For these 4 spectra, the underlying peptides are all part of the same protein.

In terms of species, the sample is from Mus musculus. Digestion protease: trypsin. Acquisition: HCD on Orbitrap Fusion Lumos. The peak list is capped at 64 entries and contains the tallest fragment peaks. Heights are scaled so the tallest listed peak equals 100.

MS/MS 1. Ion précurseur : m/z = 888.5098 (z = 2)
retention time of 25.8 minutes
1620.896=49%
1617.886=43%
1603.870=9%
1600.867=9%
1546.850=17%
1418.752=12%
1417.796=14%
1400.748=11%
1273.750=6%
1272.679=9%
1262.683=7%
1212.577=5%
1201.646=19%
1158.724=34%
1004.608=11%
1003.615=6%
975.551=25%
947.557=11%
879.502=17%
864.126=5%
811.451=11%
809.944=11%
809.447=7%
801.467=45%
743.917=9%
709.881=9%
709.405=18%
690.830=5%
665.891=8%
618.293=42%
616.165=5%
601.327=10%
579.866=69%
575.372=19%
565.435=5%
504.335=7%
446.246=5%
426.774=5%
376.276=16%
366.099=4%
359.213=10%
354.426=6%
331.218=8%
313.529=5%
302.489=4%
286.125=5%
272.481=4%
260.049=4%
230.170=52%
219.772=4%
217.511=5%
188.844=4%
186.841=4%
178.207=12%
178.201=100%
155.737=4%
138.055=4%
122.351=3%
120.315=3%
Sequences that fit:
* (tmt)-ESGDK(tmt)PEAQK(tmt): secure, 99%
Ion assignments: y1+ at 376.276 | y2+ at 504.335 | y3+ at 575.372 | y5+ at 801.467 | y6+ at 1158.724 | y6++ at 579.866 | y7+ at 1273.750 | y8++ at 665.891 | y9+ at 1417.796 | y9++ at 709.405 | b1+ at 359.213 | b2+ at 446.246 | b4+ at 618.293 | b5+ at 975.551 | b7+ at 1201.646 | b7++ at 601.327 | b8+ at 1272.679 | b9+ at 1400.748 | a1+ at 331.218 | a5+ at 947.557 | p-H2O++ at 879.502 | whole tag at 230.170

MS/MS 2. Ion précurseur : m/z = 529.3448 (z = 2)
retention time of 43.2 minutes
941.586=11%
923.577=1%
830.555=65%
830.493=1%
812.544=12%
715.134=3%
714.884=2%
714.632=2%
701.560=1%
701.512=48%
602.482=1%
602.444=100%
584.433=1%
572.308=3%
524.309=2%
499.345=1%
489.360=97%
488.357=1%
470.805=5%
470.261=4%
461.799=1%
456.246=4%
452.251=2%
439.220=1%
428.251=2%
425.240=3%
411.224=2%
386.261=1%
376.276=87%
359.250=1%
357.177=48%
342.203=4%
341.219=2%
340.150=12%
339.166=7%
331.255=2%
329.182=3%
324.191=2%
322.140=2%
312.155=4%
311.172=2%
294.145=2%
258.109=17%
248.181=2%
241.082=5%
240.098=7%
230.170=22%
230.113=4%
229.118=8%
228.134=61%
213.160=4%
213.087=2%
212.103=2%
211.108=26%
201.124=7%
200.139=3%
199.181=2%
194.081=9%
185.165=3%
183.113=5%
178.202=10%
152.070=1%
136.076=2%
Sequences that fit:
* VQEVLLK(tmt): secure, 98%
Ion assignments: y1+ at 376.276 | y2+ at 489.360 | y3+ at 602.444 | y4+ at 701.512 | y5+ at 830.555 | b2+ at 228.134 | b3+ at 357.177 | b4+ at 456.246 | y1-NH3+ at 359.250 | y3-H2O+ at 584.433 | y5-H2O+ at 812.544 | y6-NH3+ at 941.586 | y6-H2O++ at 470.805 | b2-NH3+ at 211.108 | b3-H2O+ at 339.166 | b3-NH3+ at 340.150 | b4-NH3+ at 439.220 | a2+ at 200.139 | a3+ at 329.182 | a4+ at 428.251 | internal VL-CO at 185.165 | internal EV-CO at 201.124 | internal VL at 213.160 | internal EV at 229.118 | internal QE-CO at 230.113 | internal QE-H2O at 240.098 | internal QE at 258.109 | internal EVL-H2O at 324.191 | internal EVL at 342.203 | internal QEVL at 470.261 | whole tag at 230.170

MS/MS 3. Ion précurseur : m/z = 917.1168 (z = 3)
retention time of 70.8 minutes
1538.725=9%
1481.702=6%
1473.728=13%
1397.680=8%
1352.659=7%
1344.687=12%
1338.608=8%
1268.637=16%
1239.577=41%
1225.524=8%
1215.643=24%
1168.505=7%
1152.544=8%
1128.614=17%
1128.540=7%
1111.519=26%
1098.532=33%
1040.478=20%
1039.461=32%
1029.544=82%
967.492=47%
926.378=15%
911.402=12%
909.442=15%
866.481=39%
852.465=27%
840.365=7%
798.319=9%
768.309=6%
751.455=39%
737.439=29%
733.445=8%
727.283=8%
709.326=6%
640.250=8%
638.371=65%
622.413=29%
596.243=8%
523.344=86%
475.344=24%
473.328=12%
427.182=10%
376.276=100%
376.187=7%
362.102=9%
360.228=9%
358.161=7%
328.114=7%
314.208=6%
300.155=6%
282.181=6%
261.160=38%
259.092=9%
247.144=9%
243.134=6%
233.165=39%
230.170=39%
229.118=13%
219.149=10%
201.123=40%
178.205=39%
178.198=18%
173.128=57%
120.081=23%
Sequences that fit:
* TVLSANADHMAQIEGLMDDVDFK(tmt): secure, 99%
Ion assignments: y1+ at 376.276 | y2+ at 523.344 | y3+ at 638.371 | y4+ at 737.439 | y5+ at 852.465 | y6+ at 967.492 | y7+ at 1098.532 | y9+ at 1268.637 | y10+ at 1397.680 | b2+ at 201.123 | b3+ at 314.208 | b9+ at 909.442 | b10+ at 1040.478 | b11+ at 1111.519 | b12+ at 1239.577 | b13+ at 1352.659 | b14+ at 1481.702 | b15+ at 1538.725 | a2+ at 173.128 | internal IE at 243.134 | internal IEG at 300.155 | internal MDD at 362.102 | immonium F at 120.081 | whole tag at 230.170

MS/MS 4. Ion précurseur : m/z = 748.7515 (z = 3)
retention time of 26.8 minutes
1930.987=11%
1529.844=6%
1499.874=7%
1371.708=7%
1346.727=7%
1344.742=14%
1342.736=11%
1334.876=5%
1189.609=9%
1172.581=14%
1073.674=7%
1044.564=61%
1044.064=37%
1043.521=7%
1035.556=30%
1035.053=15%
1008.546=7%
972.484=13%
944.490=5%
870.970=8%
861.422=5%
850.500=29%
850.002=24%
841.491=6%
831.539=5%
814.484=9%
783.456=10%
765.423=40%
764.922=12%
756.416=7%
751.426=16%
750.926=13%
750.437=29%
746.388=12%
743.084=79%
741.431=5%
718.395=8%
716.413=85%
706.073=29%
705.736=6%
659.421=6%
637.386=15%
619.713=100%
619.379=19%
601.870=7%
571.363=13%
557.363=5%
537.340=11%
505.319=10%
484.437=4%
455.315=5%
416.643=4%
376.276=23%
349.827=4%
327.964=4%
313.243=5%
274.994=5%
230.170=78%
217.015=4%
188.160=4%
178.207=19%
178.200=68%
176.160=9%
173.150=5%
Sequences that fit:
* ESGDK(tmt)PEAQK(tmt)PNEK(tmt): secure, 99%
Ion assignments: y1+ at 376.276 | y2+ at 505.319 | y4+ at 716.413 | y5+ at 1073.674 | y5++ at 537.340 | y13+++ at 705.736 | b5+ at 746.388 | b7+ at 972.484 | b8+ at 1043.521 | b10++ at 764.922 | b10-NH3++ at 756.416 | a5+ at 718.395 | a7+ at 944.490 | p-NH3+++ at 743.084 | internal AQK(tmt) at 557.363 | internal PEAQK(tmt) at 783.456 | whole tag at 230.170

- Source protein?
  Hypoxia up-regulated protein 1 (Hyou1, Q9JKR6).

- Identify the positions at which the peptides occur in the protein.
  TVLSANADHMAQIEGLMDDVDFK (318-340), VQEVLLK (392-398), ESGDKPEAQK (656-665), ESGDKPEAQKPNEK (656-669).

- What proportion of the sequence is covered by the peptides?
  The protein has 999 residues and they cover 44 of them (4%).